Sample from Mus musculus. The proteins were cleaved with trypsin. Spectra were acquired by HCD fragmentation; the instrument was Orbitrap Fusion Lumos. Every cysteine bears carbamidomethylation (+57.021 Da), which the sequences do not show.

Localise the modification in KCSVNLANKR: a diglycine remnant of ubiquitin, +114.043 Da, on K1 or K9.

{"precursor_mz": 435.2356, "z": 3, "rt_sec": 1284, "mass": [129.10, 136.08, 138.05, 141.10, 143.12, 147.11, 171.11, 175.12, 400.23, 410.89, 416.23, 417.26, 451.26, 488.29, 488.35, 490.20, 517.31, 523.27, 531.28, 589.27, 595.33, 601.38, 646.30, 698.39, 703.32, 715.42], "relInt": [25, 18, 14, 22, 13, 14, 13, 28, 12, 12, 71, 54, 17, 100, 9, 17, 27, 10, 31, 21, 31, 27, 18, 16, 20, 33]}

The modification resides on K1; written in full, K(+114.04)CSVNLANKR. K1 fits y4 at 488.29, y9^2 at 531.28 and y5 at 601.38; the alternative, K9, fails to.

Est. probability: 0.99
Peak assignments: 175.12 (y1) | 400.23 (y3-17) | 417.26 (y3) | 451.26 (y8^2) | 488.29 (y4) | 490.20 (b3) | 531.28 (y9^2) | 589.27 (b4) | 601.38 (y5) | 698.39 (y6-17) | 703.32 (b5) | 715.42 (y6)